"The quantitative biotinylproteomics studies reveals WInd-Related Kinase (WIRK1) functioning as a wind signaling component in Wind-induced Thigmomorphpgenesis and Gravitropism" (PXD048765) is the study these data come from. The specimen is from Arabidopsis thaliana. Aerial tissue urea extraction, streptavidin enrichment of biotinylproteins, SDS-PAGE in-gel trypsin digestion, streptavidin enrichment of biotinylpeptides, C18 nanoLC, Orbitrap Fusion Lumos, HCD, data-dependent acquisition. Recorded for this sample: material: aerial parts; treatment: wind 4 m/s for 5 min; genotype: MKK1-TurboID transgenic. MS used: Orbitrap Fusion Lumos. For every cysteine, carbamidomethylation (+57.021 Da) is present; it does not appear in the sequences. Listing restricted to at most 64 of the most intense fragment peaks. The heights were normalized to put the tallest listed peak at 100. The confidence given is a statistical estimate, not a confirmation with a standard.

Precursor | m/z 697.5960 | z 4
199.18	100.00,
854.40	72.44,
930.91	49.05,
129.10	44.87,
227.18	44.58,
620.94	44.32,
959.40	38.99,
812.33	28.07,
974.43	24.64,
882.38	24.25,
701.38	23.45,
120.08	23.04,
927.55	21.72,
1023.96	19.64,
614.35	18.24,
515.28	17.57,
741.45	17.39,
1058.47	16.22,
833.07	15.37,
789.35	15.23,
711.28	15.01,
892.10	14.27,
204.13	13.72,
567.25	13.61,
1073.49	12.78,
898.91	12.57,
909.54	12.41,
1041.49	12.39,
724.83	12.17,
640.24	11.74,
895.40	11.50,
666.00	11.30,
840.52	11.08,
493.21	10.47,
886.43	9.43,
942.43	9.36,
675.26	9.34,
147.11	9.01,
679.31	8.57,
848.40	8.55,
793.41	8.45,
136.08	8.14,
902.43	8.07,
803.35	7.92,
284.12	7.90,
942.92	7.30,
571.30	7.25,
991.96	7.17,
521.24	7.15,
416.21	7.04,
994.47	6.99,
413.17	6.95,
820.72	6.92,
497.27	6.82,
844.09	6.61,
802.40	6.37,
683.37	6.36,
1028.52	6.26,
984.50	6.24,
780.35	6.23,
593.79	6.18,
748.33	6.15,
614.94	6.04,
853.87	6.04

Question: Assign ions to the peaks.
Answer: 147.11 y1 +K, 204.13 y2 +G, 493.21 y4 +CE, 640.24 y5 +M(+15.99), 711.28 y6 +A, 812.33 y7 +T, 959.40 y8 +F, 1058.47 y9 +V, 593.79 y10++ +K, 724.83 y12++ +FD, 789.35 y13++ +E, 853.87 y14++ +E, 882.38 y15++ +G, 930.91 y16++ +P, 620.94 y16+++, 974.43 y17++ +S, 1023.96 y18++ +V, 1073.49 y19++ +V, 820.72 y22+++ +GEK, 854.40 y23+++ +T, 892.10 y24+++ +L, 227.18 b2 +LL, 741.45 b7, 840.52 b8 +V, 927.55 b9 +S, 129.10 y1-H2O, 748.33 y7-CH4SO, 895.40 y8-CH4SO, 994.47 y9-CH4SO, 780.35 y13-H2O++, 898.91 y16-CH4SO++, 942.43 y17-CH4SO++, 991.96 y18-CH4SO++, 1041.49 y19-CH4SO++, 909.54 b9-H2O, 199.18 a2, 284.12 internal-PGE, 413.17 internal-PGEE, 416.21 internal-TGEK, 675.26 internal-PGEEFD, 120.08 immonium F, 942.92 y17-CH4SO++ iso1

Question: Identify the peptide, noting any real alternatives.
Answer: LLTGEKVVSPGEEFDKVFTAM(+15.99)CEGK
Estimated probability: 0.99
Runners-up: none close